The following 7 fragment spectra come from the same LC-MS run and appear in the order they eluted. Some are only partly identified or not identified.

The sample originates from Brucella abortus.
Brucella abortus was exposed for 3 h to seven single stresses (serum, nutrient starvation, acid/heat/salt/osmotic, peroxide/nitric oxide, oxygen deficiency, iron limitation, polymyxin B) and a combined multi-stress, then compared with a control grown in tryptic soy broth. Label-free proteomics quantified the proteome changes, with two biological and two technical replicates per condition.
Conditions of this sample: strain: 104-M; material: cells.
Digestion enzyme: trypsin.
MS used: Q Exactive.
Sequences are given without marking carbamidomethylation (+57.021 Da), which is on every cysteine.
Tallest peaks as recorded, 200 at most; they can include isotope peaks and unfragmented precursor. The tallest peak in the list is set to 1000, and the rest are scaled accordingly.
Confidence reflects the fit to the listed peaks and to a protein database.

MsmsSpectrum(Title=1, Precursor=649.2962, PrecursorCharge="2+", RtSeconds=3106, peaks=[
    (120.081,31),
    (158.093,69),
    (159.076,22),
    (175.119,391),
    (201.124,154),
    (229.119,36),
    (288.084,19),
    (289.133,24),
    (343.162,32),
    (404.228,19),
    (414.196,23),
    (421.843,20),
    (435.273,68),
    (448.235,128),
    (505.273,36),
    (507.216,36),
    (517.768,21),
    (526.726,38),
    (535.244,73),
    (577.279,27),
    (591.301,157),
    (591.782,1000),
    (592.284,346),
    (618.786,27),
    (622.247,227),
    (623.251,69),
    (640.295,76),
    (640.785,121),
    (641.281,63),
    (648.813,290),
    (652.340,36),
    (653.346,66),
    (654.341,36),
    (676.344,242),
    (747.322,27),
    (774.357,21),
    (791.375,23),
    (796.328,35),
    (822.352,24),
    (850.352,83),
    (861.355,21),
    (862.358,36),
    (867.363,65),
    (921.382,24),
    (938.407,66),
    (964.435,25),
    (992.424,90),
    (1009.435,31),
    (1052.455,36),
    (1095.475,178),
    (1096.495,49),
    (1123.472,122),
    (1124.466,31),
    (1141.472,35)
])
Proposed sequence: no peptide assigned
Measured neutral mass: 1296.578 Da

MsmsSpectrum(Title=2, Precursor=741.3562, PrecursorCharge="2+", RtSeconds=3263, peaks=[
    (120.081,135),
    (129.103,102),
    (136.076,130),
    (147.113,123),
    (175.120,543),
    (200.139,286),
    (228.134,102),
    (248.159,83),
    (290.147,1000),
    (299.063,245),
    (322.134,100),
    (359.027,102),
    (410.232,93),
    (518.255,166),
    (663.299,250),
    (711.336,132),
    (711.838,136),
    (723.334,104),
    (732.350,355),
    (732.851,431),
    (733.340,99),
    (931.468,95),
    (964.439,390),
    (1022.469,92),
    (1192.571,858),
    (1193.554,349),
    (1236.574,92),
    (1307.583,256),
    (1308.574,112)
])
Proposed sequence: not identified
Measured neutral mass: 1480.698 Da

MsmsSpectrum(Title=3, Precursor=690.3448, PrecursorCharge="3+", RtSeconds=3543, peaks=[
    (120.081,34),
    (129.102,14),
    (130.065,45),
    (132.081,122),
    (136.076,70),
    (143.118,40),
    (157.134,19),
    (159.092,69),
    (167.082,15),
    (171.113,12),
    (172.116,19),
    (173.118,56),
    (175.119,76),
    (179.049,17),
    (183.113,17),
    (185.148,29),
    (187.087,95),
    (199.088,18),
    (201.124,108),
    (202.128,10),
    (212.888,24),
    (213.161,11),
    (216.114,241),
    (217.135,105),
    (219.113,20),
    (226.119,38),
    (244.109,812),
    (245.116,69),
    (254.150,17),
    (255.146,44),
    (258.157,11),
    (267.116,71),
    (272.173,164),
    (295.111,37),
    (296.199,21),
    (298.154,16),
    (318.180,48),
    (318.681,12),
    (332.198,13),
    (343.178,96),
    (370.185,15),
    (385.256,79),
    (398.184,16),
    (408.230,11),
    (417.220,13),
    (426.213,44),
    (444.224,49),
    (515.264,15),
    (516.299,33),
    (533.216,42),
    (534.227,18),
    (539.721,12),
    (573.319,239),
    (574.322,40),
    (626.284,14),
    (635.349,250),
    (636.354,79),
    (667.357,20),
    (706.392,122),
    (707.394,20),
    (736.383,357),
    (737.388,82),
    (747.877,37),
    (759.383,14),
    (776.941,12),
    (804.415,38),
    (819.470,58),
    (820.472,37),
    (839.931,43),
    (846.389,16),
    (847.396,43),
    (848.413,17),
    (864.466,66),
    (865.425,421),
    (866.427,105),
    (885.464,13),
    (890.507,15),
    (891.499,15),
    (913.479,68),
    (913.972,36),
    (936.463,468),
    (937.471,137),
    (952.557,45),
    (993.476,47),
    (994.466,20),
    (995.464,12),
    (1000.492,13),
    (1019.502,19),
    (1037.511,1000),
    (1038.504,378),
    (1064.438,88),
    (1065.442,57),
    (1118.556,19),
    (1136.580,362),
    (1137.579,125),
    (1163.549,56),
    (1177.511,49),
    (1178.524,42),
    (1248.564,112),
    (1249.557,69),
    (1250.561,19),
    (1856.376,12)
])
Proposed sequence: AVYTDHDFDLAIAPTVYR at M+2
P(correct): 90%
Competing matches: none close
Protein's organism: Brucella abortus
Measured neutral mass: 2068.013 Da (M+2 peak)
Peak identities: 175.119 = y1, 635.349 = y5, 318.180 = y5++, 706.392 = y6, 819.470 = y7, 890.507 = y8, 759.383 = y13++, 171.113 = b2, 1064.438 = b9, 1177.511 = b10, 1248.564 = b11, 865.425 = b16++, 417.220 = b4-H2O, 143.118 = a2, 120.081 = imm. F, 136.076 = imm. Y, 318.681 = y5++ 13C, 636.354 = y5 13C, 707.394 = y6 13C, 820.472 = y7 13C, 1065.442 = b9 13C, 1178.524 = b10 13C, 1249.557 = b11 13C, 1250.561 = b11 13C2

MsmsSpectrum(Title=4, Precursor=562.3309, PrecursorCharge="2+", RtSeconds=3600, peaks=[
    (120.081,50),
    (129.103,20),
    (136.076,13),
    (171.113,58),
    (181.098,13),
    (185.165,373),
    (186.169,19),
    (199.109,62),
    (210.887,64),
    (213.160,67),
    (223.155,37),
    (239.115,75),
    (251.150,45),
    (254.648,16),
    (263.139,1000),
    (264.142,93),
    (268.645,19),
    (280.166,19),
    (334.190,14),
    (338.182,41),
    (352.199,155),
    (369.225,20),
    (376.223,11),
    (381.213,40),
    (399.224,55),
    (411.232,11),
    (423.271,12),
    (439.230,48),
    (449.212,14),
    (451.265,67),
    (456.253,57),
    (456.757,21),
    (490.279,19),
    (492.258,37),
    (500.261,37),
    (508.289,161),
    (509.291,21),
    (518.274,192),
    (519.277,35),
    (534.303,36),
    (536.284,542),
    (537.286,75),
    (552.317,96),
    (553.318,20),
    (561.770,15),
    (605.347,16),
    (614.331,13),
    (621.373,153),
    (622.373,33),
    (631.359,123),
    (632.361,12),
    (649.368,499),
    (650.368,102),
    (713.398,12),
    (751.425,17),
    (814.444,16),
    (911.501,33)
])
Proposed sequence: LVPTVTHIPF
P(correct): 99%
Competing matches: none close
Protein's organism: Brucella abortus
Measured neutral mass: 1122.647 Da
Peak identities: 263.139 = y2, 376.223 = y3, 614.331 = y5, 713.398 = y6, 814.444 = y7, 911.501 = y8, 456.253 = y8++, 213.160 = b2, 185.165 = a2, 334.190 = internal THI-H2O, 338.182 = internal VTH, 352.199 = internal THI, 399.224 = internal PTVT, 439.230 = internal TVTH, 451.265 = internal VTHI, 536.284 = internal PTVTH, 649.368 = internal PTVTHI, 120.081 = imm. F, 186.169 = a2 13C, 264.142 = y2 13C, 456.757 = y8++ 13C, 537.286 = internal PTVTH 13C, 650.368 = internal PTVTHI 13C

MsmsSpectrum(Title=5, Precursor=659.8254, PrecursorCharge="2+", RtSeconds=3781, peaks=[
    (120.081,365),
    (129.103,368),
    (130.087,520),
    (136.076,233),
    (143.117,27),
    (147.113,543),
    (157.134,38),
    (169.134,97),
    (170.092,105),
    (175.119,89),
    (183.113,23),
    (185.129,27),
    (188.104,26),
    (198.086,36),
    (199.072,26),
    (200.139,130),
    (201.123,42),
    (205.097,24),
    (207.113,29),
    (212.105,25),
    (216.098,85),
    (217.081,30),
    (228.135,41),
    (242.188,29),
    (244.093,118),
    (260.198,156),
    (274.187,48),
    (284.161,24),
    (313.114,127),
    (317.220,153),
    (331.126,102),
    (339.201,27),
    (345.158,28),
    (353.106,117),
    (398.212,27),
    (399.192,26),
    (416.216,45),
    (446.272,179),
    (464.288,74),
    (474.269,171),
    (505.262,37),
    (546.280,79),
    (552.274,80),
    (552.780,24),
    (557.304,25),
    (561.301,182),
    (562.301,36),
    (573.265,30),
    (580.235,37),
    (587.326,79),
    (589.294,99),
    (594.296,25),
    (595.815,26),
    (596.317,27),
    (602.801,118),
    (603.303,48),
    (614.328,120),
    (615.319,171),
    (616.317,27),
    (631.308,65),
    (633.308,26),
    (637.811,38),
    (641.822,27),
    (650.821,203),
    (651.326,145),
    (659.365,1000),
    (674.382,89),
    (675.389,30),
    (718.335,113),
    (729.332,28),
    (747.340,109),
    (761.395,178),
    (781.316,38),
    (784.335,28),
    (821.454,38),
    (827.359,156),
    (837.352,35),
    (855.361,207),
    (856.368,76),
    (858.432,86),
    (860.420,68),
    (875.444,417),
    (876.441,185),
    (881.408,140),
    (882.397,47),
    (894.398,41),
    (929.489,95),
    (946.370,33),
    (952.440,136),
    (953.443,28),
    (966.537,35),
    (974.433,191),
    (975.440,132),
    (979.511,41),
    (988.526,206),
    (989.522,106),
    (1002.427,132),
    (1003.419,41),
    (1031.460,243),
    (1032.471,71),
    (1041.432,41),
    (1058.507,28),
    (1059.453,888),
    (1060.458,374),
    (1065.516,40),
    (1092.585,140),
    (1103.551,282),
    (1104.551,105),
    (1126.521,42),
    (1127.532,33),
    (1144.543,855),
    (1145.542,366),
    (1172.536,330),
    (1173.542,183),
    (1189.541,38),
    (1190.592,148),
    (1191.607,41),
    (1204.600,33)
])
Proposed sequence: none found
Measured neutral mass: 1317.636 Da

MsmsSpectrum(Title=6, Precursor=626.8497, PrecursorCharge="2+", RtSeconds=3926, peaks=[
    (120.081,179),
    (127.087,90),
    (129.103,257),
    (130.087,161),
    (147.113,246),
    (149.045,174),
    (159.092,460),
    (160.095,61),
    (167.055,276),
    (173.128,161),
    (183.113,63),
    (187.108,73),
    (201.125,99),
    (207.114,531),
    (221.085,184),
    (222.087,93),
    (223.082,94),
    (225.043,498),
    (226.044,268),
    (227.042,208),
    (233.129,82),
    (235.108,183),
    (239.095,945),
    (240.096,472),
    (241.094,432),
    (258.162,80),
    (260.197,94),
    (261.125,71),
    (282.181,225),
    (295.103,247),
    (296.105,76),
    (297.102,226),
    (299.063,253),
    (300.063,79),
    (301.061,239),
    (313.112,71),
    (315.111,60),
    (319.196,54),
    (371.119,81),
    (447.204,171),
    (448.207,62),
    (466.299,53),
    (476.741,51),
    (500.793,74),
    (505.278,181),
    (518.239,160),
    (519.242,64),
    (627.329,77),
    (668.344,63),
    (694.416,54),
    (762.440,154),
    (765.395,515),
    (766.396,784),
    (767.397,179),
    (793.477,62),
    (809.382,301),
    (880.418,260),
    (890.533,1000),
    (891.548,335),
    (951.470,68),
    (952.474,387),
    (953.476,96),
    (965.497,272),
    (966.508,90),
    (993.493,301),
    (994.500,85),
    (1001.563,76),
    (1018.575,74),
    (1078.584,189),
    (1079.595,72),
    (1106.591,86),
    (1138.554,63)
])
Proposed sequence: SFQPVIDAIIK and a sodium ion in place of a proton (+21.982 Da), position not fixed by the fragments
P(correct): 90%
Competing matches: none close
Protein's organism: Brucella abortus
Measured neutral mass: 1251.685 Da
Peak identities: 147.113 = y1, 260.197 = y2, 694.416 = y6, 793.477 = y7, 890.533 = y8, 235.108 = b2, 809.382 = b7, 880.418 = b8, 993.493 = b9, 1106.591 = b10, 129.103 = y1-H2O, 130.087 = y1-NH3, 1001.563 = y9-NH3, 500.793 = y9-H2O++, 207.114 = a2, 1078.584 = a10, 120.081 = imm. F, 994.500 = b9 13C, 1079.595 = a10 13C

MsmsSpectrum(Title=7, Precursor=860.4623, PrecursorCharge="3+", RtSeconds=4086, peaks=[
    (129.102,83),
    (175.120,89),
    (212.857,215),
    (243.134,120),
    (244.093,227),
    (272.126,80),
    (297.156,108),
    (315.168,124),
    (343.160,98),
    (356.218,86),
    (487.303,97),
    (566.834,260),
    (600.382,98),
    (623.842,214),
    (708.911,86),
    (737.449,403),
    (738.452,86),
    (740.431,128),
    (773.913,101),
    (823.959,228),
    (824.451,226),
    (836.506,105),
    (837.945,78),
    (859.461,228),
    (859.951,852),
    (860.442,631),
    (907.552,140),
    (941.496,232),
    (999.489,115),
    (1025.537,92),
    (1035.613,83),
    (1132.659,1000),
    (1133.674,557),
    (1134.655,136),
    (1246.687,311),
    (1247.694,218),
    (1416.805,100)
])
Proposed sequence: ADGVLELYATEGLNPQAVHLAQLR at M+1
P(correct): 99%
Competing matches: none close
Protein's organism: Brucella abortus
Measured neutral mass: 2578.365 Da (M+1 peak)
Peak identities: 175.120 = y1, 487.303 = y4, 600.382 = y5, 737.449 = y6, 836.506 = y7, 907.552 = y8, 1035.613 = y9, 1132.659 = y10, 566.834 = y10++, 1246.687 = y11, 623.842 = y11++, 1416.805 = y13, 708.911 = y13++, 823.959 = y15++, 244.093 = b3, 343.160 = b4, 315.168 = a4, 243.134 = internal LE, 272.126 = internal DGV, 297.156 = internal PQA, 356.218 = internal LEL, 738.452 = y6 13C, 1247.694 = y11 13C